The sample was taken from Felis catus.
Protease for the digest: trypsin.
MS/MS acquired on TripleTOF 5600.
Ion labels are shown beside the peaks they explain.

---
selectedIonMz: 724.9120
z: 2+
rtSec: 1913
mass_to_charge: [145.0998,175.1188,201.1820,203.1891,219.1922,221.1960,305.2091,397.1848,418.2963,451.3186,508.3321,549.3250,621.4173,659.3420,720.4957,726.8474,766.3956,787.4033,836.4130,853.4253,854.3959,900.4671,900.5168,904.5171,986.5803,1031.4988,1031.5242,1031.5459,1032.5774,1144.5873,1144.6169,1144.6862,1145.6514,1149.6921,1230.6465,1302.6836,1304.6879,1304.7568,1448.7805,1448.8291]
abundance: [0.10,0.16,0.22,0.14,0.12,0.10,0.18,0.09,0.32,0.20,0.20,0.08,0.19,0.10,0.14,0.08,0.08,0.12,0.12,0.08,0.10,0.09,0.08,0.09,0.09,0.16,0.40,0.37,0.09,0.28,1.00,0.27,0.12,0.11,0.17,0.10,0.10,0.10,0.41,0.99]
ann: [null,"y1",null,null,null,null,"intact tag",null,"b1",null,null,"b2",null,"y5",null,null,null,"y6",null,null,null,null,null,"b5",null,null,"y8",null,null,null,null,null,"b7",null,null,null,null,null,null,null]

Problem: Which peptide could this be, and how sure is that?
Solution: [iTRAQ8plex]-IMLQNLQER (prob. 98%)

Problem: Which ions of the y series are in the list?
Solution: y1, y5, y6 and y8.

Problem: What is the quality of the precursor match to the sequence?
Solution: The m/z should be 724.9135 in theory, so the error is -2.0 ppm.